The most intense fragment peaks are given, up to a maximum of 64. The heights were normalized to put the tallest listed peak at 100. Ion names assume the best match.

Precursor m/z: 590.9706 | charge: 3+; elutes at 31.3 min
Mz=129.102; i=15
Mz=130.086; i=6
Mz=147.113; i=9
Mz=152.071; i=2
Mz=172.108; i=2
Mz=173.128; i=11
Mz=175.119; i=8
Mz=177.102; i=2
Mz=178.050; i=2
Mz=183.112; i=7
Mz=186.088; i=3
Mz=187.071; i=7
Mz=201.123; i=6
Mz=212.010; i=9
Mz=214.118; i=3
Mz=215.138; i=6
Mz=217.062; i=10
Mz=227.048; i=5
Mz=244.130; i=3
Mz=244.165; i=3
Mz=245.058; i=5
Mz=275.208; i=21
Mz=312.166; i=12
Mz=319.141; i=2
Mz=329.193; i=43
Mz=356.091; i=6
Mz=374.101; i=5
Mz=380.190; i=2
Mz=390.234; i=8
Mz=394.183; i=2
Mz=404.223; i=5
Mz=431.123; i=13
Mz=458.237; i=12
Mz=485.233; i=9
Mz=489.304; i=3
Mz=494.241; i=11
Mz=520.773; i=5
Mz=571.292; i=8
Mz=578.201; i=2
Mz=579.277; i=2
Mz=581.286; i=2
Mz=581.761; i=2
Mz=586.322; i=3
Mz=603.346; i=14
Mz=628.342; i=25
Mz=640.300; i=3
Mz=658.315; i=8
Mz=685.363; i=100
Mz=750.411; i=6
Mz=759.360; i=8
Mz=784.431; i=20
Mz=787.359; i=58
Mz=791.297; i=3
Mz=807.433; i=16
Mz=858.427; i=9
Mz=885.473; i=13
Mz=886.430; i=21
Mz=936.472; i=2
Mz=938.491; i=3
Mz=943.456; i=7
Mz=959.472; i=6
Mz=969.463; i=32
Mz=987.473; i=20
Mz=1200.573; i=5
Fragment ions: internal VT-CO at 173.128, y(1) at 175.119, internal VT-H2O at 183.112, internal GE at 187.071, internal VT at 201.123, internal VGG at 214.118, y(3)-NH3 at 312.166, y(3) at 329.193, b(7)++ at 394.183, y(4) at 458.237, b(9)-H2O++ at 485.233, b(9)++ at 494.241, y(6) at 628.342, b(6)-H2O at 640.300, b(6) at 658.315, y(7) at 685.363, a(7) at 759.360, y(8) at 784.431, b(7) at 787.359, a(8) at 858.427, y(9) at 885.473, b(8) at 886.430, b(9)-H2O at 969.463, b(9) at 987.473, b(12) at 1200.573
Possible peptides: {"VRGEESEVTVGGLEPGR": 0.99}
Formula: C73H123N23O28
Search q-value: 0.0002
Protein: Tenascin-X (TNXB, P22105)
Species: Homo sapiens
Measured neutral mass: 1769.890 Da
Residues whose order the peaks leave open: V1-S6, P15-G16

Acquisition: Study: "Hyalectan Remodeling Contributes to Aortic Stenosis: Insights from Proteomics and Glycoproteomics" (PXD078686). Origin (species): Homo sapiens. The sample: material: aortic valve leaflet; extract: 4 M guanidine hydrochloride extract (core matrisome), deglycosylated. Peptides were generated by digestion with trypsin. Instrument = Q Exactive HF; fragmentation = HCD.